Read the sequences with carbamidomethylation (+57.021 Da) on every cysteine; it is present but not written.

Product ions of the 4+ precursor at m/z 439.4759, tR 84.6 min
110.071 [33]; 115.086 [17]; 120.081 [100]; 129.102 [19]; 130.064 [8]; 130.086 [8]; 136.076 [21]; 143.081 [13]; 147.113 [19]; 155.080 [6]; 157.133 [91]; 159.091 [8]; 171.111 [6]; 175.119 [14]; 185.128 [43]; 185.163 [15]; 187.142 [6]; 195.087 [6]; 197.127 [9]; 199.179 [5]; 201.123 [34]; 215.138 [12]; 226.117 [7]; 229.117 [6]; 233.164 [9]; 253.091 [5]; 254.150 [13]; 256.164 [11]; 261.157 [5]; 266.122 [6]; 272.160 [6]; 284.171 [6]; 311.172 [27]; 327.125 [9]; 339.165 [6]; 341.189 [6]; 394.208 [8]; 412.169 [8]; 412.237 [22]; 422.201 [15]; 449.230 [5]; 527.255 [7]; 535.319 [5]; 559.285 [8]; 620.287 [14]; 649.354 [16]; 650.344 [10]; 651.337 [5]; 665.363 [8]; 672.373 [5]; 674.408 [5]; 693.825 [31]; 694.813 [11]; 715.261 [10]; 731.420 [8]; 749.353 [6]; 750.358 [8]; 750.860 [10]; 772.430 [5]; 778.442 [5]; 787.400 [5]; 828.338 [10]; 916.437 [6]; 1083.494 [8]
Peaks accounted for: {"H immonium": 110.071, "int. AA-CO": 115.086, "F immonium": 120.081, "y1-H2O": 129.102, "y1-NH3": 130.086, "int. AA": 143.081, "y1": 147.113, "a2": 157.133, "b2": 185.128, "int. GH": 195.087, "int. DL-CO": 201.123, "int. DL": 229.117, "int. LF-CO": 233.164, "int. DH": 253.091, "b3": 256.164, "int. LF": 261.157, "int. AGH": 266.122, "y2": 284.171, "y3": 341.189, "y7++": 394.208, "y4": 412.237, "y9++": 527.255, "y5": 559.285, "y11++": 620.287, "y6": 672.373, "y12++": 693.825, "y13++": 750.358, "y13++ 13C": 750.860, "y7": 787.400, "y8": 916.437, "b10": 1083.494}
Ranked matches:
1. LAALFADHEDLFAGHK (0.99)
Molecular formula: C81H119N21O23
Precursor mass error: -2.4 ppm
Intensity explained: 65%
Cleavages seen: 13 of 15
Taxon: Rhizobium johnstonii
Neutral mass: 1753.874 Da
Stretches of unproven order: L1-A2, A6-D7

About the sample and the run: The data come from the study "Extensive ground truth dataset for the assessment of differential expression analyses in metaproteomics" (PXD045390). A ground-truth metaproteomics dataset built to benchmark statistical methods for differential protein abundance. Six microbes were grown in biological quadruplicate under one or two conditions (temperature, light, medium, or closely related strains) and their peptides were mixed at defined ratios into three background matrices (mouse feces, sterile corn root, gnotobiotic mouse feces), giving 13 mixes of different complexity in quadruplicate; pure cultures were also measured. Proteins were proteolysed with trypsin. Peptides were fragmented with HCD and the spectra were recorded on Orbitrap Exploris 480.